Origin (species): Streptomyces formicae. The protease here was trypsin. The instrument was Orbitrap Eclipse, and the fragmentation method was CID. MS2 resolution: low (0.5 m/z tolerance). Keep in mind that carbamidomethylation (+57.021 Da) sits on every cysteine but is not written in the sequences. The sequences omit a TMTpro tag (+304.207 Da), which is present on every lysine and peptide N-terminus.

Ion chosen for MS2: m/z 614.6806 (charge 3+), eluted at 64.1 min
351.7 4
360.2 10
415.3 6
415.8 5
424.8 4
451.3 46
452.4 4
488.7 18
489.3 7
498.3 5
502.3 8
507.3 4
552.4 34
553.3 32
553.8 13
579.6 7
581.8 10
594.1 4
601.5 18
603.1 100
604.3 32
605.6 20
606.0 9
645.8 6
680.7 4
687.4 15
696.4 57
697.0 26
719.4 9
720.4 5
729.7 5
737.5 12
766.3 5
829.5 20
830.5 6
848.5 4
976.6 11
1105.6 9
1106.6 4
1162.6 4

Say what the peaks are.
451.3 is y1 +K, 552.4 is y2 +T, 737.5 is y4 +GQ, 507.3 is y6(2+) +FE, 604.3 is b3 +LGE, 829.5 is b5 +PQ, 415.3 is b5(2+), 976.6 is b6 +F, 488.7 is b6(2+), 1105.6 is b7 +E, 1162.6 is b8 +G, 581.8 is b8(2+), 645.8 is b9(2+) +Q, 696.4 is b10(2+) +T, 719.4 is y4-H2O, 848.5 is y5-H2O, 424.8 is y5-H2O(2+), 498.3 is y6-H2O(2+), 687.4 is b10-H2O(2+), 452.4 is y1 isotope, 830.5 is b5 isotope, 1106.6 is b7 isotope

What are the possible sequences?
LGEPQFEGQTK [almost certain, 99%]

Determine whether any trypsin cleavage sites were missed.
No site was missed.

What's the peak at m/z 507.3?
m/z 507.3 corresponds to y6(2+), i.e. the last 6 residues (FEGQTK), charge 2+.

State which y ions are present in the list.
y1, y2, y4 and y6.

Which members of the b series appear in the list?
b3, b5, b6, b7, b8, b9 and b10.